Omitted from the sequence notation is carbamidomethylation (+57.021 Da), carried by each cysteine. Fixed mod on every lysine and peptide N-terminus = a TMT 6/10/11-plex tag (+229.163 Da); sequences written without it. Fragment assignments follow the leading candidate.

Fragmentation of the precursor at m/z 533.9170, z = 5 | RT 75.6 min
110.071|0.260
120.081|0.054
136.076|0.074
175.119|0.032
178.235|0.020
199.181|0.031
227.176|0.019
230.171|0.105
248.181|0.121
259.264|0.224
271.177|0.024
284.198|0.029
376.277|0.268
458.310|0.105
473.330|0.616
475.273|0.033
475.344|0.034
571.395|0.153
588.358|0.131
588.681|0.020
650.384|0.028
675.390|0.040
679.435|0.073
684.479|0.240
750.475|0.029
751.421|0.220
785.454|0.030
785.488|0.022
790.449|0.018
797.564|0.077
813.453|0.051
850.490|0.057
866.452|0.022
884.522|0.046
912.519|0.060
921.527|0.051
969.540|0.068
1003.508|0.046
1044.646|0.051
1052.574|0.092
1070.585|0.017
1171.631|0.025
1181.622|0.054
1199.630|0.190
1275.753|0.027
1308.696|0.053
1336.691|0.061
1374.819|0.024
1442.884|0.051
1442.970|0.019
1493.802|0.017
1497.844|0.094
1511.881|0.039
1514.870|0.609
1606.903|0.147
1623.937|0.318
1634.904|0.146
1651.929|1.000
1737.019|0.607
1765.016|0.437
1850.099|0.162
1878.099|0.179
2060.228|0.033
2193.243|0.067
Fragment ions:
- immonium H, 110.07
- immonium F, 120.08
- int. II-CO, 199.18
- int. II, 227.18
- cleaved tag, 230.17
- y1, 376.28
- y2, 473.33
- y3, 588.36
- y4, 675.39
- b5-NH3, 785.49
- b7, 1044.65
- b12-NH3, 1497.84
- b12, 1514.87
- a13, 1623.94
- b13-NH3, 1634.90
- b13, 1651.93
- a14, 1737.02
- b14, 1765.02
- a15, 1850.10
- b15, 1878.10
- b18, 2193.24
Proposed sequence: IFRGVIEAAGRDHIIISDPK 99%
Elemental formula: C115[13C]8H203N31[15N]2O32 | Monoisotopic mass: 2664.5481 Da | Precursor mass error: +0.2 ppm | Bonds covered: 9 of 19 | Protein: Spore coat protein GerQ (gerQ, P39620) | Location: 127-146 | Taxon: Bacillus subtilis
Probable co-eluting peptide: SASIYVAFGVK, charge 3, m/z 533.99; its peaks: b3 475.27, y2 475.34, y4 679.44, y5 750.48, b5 751.42, b6 850.49, b7 921.53

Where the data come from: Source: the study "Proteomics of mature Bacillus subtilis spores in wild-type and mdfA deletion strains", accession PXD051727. Organism(s): Bacillus subtilis PY79. Sample conditions: strain: PY79; material: mature spores; extract: high pH reversed-phase peptide fraction; fraction: 7. Peptides were produced with trypsin as the protease. For these measurements the instrument was Orbitrap Fusion.